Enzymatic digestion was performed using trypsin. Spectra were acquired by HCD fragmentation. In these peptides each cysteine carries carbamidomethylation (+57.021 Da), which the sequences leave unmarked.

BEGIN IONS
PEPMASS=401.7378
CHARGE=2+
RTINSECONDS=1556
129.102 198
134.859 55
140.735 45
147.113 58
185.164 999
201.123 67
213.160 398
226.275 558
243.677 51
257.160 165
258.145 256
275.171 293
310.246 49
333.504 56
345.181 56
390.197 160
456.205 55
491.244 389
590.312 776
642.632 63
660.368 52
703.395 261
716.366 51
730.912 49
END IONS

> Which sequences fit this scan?
VLVTDQK
Confidence: very strong

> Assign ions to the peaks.
y1-H2O = 129.102 | y1 = 147.113 | a2 = 185.164 | internal VT = 201.123 | b2 = 213.160 | y2-H2O = 257.160 | y2-NH3 = 258.145 | y2 = 275.171 | y3 = 390.197 | y4 = 491.244 | y5 = 590.312 | y6 = 703.395

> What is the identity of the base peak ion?
m/z 185.164, ion a2, the first 2 residues (VL), charge 1+, minus CO.

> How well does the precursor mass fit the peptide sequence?
The expected m/z is 401.7371, making the error +1.8 ppm.

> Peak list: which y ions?
y1, y2, y3, y4, y5 and y6.

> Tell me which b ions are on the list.
b2.